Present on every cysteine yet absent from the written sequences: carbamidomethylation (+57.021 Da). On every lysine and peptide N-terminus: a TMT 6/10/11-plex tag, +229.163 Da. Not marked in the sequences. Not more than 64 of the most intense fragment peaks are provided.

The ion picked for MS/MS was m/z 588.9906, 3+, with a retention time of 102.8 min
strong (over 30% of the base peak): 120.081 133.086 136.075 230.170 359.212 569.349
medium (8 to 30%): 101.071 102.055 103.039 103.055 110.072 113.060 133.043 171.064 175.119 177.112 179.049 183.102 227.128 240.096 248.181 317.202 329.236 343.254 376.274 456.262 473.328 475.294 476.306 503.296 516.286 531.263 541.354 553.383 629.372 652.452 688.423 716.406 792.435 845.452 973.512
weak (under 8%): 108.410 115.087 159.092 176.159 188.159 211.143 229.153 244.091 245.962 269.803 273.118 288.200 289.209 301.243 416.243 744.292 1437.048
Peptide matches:
- EPLFEQYINNLR (99%)
Formula: C78[13C]4H126N19[15N]O23 | Share of listed intensity explained: 49% | Cleavages seen: 10 of 11 | Observed mass: 1763.950 Da | Order not fixed by the main ion series: none
Matched peaks: 101.071 is imm. Q, 102.055 is imm. E, 120.081 is imm. F, 136.075 is imm. Y, 175.119 is y1, 230.170 is tag ion, 288.200 is y2, 359.212 is b1, 456.262 is b2, 516.286 is y4, 541.354 is a3, 569.349 is b3, 629.372 is y5, 688.423 is a4, 716.406 is b4, 792.435 is y6, 845.452 is b5, 973.512 is b6

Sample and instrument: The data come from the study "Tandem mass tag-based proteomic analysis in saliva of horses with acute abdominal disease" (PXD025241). This sample is of Equus caballus origin. Sample details: material: saliva; mixed conditions: acute abdominal disease and healthy horses with pooled internal standard. Protease for the digest: trypsin. These spectra were measured on Q Exactive Plus.